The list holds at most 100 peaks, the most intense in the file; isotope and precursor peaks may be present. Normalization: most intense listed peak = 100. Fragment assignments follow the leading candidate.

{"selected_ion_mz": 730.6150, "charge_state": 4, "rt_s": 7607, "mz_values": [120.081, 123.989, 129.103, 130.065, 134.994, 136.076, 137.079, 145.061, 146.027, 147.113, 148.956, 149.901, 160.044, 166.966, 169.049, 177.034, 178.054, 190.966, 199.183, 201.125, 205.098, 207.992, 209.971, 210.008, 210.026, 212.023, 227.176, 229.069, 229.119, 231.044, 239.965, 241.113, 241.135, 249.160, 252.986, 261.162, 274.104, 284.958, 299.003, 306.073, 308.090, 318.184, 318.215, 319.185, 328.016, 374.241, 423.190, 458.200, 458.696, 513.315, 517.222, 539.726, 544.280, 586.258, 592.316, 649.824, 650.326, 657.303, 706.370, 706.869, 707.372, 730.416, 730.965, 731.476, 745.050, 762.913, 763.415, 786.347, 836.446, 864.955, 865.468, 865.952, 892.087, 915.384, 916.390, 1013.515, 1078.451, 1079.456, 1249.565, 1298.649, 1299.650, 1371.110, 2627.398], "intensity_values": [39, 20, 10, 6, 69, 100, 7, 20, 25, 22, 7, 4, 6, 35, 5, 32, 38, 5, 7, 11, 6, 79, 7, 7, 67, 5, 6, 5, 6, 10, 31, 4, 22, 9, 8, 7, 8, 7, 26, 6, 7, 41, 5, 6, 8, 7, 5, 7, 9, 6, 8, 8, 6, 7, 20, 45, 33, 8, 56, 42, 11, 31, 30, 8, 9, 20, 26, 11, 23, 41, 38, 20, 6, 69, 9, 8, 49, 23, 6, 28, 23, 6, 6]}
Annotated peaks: 147.113 [y1 +K], 374.241 [y3 +NL], 1013.515 [y8], 592.316 [y10++ +GL], 1298.649 [y11 +N[+0.9840]], 649.824 [y11++], 706.370 [y12++ +L], 762.913 [y13++ +I], 836.446 [y14++ +F], 864.955 [y15++ +G], 586.258 [b5], 657.303 [b6 +A], 786.347 [b7 +E], 915.384 [b8 +E], 458.200 [b8++], 1078.451 [b9 +Y], 539.726 [b9++], 129.103 [y1-H2O], 199.183 [int(IL-CO)], 201.125 [int(LN[+0.9840]-CO)], 205.098 [int(GF)], 227.176 [int(IL)], 229.119 [int(LN[+0.9840])], 261.162 [int(FI)], 318.184 [int(LGF)], 120.081 [imm(F)], 136.076 [imm(Y)], 137.079 [imm(Y) iso1], 319.185 [int(LGF) iso1], 650.326 [y11++ iso1], 706.869 [y12++ iso1], 707.372 [y12++ iso2], 763.415 [y13++ iso1], 916.390 [b8 iso1], 1079.456 [b9 iso1], 1299.650 [y11 iso1]
Ranked matches:
- GRQEDAEEYLGFILN[+0.9840]GLHEEMLNLK (prob. 0.99)
Theoretical neutral mass: 2918.4120 Da | Precursor mass error: +6.5 ppm | Bond coverage: 14 of 24 | From protein: Ubiquitin carboxyl-terminal hydrolase 10 (USP10, Q14694) | Residues: 519-543 | Protein's organism: Homo sapiens | Measured neutral mass: 2918.431 Da

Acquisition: The analysed material came from Homo sapiens. Conditions of this sample: strain: HEK293; material: cells; method: affinity purification LC-MS/MS, Q Exactive. Enzyme: trypsin. Peptides were fragmented with HCD.